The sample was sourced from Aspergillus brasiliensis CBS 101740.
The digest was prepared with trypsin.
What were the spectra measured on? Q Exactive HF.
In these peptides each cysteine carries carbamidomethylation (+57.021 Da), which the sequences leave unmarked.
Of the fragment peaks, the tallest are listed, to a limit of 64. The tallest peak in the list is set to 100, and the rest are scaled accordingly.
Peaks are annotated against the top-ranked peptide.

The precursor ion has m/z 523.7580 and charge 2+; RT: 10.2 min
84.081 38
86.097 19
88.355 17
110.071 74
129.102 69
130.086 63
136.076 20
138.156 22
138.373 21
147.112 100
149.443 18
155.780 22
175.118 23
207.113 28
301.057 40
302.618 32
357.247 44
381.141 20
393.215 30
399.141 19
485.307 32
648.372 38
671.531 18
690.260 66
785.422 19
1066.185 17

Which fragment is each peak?
147.112  y(1)
357.247  y(3)
485.307  y(5)
648.372  y(6)
785.422  y(7)
393.215  y(7)^2
399.141  b(3)
690.260  b(6)
129.102  y(1)-18
130.086  y(1)-17
84.081  immonium K-17
86.097  immonium L/I
110.071  immonium H
136.076  immonium Y

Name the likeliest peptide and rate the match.
CTHYGAPLK, probability 99%

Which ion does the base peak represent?
The signal at m/z 147.112 corresponds to y(1), namely the last residue (K), charge 1+.

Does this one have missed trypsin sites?
The peptide contains none.

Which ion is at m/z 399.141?
The peak at m/z 399.141 comes from b(3), that is, the first 3 residues (CTH), charge 1+.